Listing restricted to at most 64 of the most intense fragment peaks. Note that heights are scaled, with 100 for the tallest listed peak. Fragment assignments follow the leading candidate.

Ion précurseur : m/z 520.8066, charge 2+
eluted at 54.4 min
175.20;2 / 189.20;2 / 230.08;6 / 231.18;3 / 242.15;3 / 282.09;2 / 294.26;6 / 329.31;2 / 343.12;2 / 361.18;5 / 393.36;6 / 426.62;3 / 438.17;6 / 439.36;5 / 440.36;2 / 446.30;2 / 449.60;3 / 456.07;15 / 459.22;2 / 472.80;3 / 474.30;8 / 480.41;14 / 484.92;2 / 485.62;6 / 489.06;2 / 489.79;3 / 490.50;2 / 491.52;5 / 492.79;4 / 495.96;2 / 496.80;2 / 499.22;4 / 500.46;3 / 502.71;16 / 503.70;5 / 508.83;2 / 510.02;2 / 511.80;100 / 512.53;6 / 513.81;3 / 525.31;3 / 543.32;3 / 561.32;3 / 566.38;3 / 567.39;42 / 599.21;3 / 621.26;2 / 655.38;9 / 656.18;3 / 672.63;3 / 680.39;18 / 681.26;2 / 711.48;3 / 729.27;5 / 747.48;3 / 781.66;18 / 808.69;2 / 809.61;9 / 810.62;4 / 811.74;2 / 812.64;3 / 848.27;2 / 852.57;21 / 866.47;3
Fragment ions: 511.80 -> prec-H2O 2+, 567.39 -> y5, 852.57 -> y8, 680.39 -> y6, 781.66 -> y7, 480.41 -> y4, 474.30 -> b5, 294.26 -> y2, 393.36 -> y3, 361.18 -> b4, 543.32 -> b6-H2O, 242.15 -> b3-H2O, 747.48 -> b8, 561.32 -> b6, 343.12 -> b4-H2O, 189.20 -> b2, 681.26 -> y6 13C
Best candidate: STATISSVLR[Label:13C(6)] (prob. 0.99)
Mods: a heavy SILAC label on R10
Formula: C37[13C]6H79N13O16
Calculated monoisotopic mass: 1039.5969 Da
Precursor mass error: +1.7 ppm
Intensity explained: 58%
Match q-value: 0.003
Neutral mass: 1039.599 Da

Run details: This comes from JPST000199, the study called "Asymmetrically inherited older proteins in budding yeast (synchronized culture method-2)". Origin (species): Saccharomyces cerevisiae. Sample details: run type: fraction series; material: mother cells; time: one synchronized cell cycle from virgin G1 cells; fraction: 21. Cleaved with trypsin. The data come from LTQ Orbitrap. MS2 resolution: low (0.5 m/z tolerance).